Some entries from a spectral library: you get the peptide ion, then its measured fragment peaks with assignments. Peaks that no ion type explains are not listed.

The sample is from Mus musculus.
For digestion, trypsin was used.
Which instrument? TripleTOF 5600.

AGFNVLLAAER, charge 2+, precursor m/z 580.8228
120.083 100 (imm F), 175.120 39 (y1), 327.204 22 (internal NVL), 358.179 26 (y3-NH3),
390.170 18 (b4), 446.235 65 (y4), 472.226 18 (b5-NH3), 559.322 74 (y5),
672.406 96 (y6), 771.460 27 (y7), 885.514 39 (y8), 1032.592 18 (y9)
Est. probability: 0.99

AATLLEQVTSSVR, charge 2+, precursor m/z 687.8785
143.082 13 (b2), 175.119 19 (y1), 226.115 43 (b3-H2O), 244.131 25 (b3),
329.219 14 (a4), 339.208 21 (b4-H2O), 344.190 15 (y3-NH3), 357.212 21 (b4),
448.253 24 (y4), 532.280 11 (y5-NH3), 648.378 29 (y6), 776.422 58 (y7),
887.444 19 (y8-H2O), 905.456 100 (y8), 1001.518 16 (y9-NH3), 1018.563 42 (y9),
1232.697 8 (y11)
Est. probability: 0.99

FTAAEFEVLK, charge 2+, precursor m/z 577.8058
120.082 100 (imm F), 129.102 25 (y1-H2O), 130.086 19 (y1-NH3), 147.113 28 (y1),
221.126 35 (a2), 231.114 37 (b2-H2O), 244.132 15 (internal TAA), 249.125 26 (b2),
260.203 18 (y2), 272.124 23 (internal AAE), 302.150 13 (b3-H2O), 359.269 25 (y3),
477.202 18 (internal AEFE), 635.381 23 (y5), 764.429 20 (y6), 835.462 52 (y7),
906.501 22 (y8)
Est. probability: 0.99

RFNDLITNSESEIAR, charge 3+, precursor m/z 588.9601
120.080 29 (imm F), 175.118 9 (y1), 229.126 11 (y2-NH3), 359.242 4 (y3),
401.195 5 (b3-NH3), 418.219 8 (b3), 433.156 8 (internal SESE), 488.277 6 (y4),
516.214 11 (b4-NH3), 533.242 100 (b4), 558.277 4 (y5-NH3), 575.323 13 (y5),
618.330 6 (a5), 629.308 7 (b5-NH3), 646.326 29 (b5), 686.333 5 (y6-H2O),
731.414 12 (a6), 759.422 9 (b6), 791.390 20 (y7), 842.453 3 (b7-H2O),
887.438 3 (y8-H2O), 905.418 8 (y8), 989.440 6 (y9-NH3), 1006.471 9 (y9)
Est. probability: 0.90